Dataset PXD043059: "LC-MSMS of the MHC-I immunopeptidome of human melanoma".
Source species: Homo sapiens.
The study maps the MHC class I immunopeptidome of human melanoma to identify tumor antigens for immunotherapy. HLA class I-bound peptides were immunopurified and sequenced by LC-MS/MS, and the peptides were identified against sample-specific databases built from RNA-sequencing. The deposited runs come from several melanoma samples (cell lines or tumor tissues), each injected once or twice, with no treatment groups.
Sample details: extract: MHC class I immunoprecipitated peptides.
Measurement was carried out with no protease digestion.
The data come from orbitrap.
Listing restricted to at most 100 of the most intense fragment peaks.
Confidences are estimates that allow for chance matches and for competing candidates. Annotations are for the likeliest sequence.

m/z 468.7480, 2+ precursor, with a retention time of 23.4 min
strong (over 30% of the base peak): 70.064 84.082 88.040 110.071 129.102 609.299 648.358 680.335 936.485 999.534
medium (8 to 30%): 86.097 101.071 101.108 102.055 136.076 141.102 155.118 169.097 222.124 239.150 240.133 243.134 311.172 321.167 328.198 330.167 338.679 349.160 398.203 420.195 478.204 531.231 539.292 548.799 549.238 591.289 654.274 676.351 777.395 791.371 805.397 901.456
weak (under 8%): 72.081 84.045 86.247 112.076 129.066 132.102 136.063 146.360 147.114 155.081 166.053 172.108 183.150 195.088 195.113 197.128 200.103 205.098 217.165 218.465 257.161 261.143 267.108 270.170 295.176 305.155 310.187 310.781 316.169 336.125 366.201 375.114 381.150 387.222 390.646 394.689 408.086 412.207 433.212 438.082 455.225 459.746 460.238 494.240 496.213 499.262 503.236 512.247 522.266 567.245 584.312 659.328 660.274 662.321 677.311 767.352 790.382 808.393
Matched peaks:
y1 +L	132.102
y2 +E	261.143
y3 +H	398.203
y4 +G	455.225
y5 +G	512.247
y6 +P	609.299
y6++	305.155
y7 +A	680.335
y8 +Q	808.393
b2 +KQ	257.161
b3 +A	328.198
b6 +PGG	539.292
b7 +H	676.351
b7++	338.679
b8 +E	805.397
y2-H2O	243.134
y5-H2O	494.240
y6-H2O	591.289
y7-H2O	662.321
y8-H2O	790.382
y8-NH3	791.371
b2-H2O	239.150
b2-NH3	240.133
b3-H2O	310.187
b3-NH3	311.172
b6-NH3	522.266
b7-NH3	659.328
b7-NH3++	330.167
b8-NH3++	394.689
a1	101.108
a7	648.358
a8	777.395
parent-H2O++	459.746
parent-NH3++	460.238
parent	936.485
int(AP-CO)	141.102
int(PG)	155.081
int(AP)	169.097
int(QA-CO)	172.108
int(GH)	195.088
int(QA)	200.103
int(HE)	267.108
int(PGGH)	349.160
int(GGHE)	381.150
int(PGGHE)	478.204
imm(P)	70.064
imm(E-H2O)	84.045
imm(K-NH3)	84.082
imm(L/I)	86.097
imm(Q)	101.071
imm(E)	102.055
imm(H)	110.071
Hits:
* KQAPGGHEL - high
Mods: none
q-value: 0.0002
Source protein: Asparagine--tRNA ligase, cytoplasmic (NARS1, O43776)
Location: 192-200
Protein's organism: Homo sapiens
Order not fixed by the main ion series: none